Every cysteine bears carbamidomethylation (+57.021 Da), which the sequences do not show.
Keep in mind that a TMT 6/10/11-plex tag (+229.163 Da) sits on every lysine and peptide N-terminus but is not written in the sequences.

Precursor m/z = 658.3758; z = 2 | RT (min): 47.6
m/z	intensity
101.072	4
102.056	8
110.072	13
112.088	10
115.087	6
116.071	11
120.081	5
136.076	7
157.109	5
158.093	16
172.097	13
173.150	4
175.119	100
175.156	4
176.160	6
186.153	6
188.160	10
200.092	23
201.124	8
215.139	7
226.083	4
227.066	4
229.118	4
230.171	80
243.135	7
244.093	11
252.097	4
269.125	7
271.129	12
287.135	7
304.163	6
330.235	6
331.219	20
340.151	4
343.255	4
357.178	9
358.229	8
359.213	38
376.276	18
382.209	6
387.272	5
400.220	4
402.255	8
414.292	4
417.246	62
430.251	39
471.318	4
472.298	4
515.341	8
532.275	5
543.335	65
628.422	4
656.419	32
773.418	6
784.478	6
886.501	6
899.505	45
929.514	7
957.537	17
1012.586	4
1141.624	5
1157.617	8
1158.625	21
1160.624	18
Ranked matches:
#1 EALIQDLER | 0.99
Molecular formula: C54[13C]4H99N14[15N]O19
Intensity explained: 72%
Backbone bonds with an ion: 8 of 8
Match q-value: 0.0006
Order not fixed by the main ion series: none
Explained peaks:
| m/z | ion |
|---|---|
| 101.072 | imm Q |
| 102.056 | imm E |
| 112.088 | imm R-NH3 |
| 157.109 | y1-H2O |
| 158.093 | y1-NH3 |
| 175.119 | y1 |
| 201.124 | int(DL-CO) |
| 215.139 | int(LE-CO) |
| 229.118 | int(DL) |
| 230.171 | intact tag |
| 243.135 | int(LE) |
| 244.093 | int(QD) |
| 287.135 | y2-NH3 |
| 304.163 | y2 |
| 331.219 | a1 |
| 357.178 | int(IQD) |
| 359.213 | b1 |
| 400.220 | y3-NH3 |
| 402.255 | a2 |
| 417.246 | y3 |
| 430.251 | b2 |
| 515.341 | a3 |
| 532.275 | y4 |
| 543.335 | b3 |
| 628.422 | a4 |
| 656.419 | b4 |
| 773.418 | y6 |
| 784.478 | b5 |
| 886.501 | y7 |
| 899.505 | b6 |
| 957.537 | y8 |
| 1012.586 | b7 |
| 1141.624 | b8 |

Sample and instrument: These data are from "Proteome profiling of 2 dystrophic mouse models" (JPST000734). Sampled organism(s): Mus musculus. Conditions of this sample: strain: C57BL/6 background; material: tibialis anterior muscle; health: mixed: healthy and Duchenne muscular dystrophy models; time: 16 weeks of age; multiplexed genotypes: wild type, mdx, mdx52 (3 mice each); fraction: IEF fraction 39. The digestion used trypsin. Instrument: Q Exactive (fragmentation by HCD).